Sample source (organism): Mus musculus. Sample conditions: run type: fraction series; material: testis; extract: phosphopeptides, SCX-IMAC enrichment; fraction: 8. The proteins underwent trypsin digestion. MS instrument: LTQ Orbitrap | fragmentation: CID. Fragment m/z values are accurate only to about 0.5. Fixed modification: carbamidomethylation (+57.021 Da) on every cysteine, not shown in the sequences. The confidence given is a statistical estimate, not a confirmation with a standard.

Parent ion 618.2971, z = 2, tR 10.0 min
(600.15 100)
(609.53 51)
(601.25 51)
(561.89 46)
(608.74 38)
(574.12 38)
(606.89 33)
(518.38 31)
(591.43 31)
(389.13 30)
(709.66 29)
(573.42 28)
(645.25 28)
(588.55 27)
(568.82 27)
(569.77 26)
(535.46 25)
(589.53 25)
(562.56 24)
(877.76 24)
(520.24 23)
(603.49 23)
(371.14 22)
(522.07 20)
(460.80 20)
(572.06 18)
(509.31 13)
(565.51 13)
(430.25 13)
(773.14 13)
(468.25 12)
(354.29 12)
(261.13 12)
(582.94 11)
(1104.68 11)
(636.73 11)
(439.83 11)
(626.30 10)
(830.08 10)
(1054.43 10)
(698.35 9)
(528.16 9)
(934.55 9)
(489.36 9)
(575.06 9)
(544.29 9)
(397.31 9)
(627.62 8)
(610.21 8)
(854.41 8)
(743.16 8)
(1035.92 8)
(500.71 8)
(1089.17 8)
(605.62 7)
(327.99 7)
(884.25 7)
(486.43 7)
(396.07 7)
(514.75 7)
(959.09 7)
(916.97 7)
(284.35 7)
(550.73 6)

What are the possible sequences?
[Acetyl]-ASTGSQASDKNK
Certainty: firm

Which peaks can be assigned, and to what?
y2 = 261.13, y3-H2O = 371.14, y3 = 389.13, y7 2+ = 396.07, y4-H2O = 486.43, y10 2+ = 518.38, y11 2+ = 561.89, b6 = 574.12, b6 isotope = 575.06, y5 = 591.43, p-H2O 2+ = 609.53, b7 = 645.25, y9 = 934.55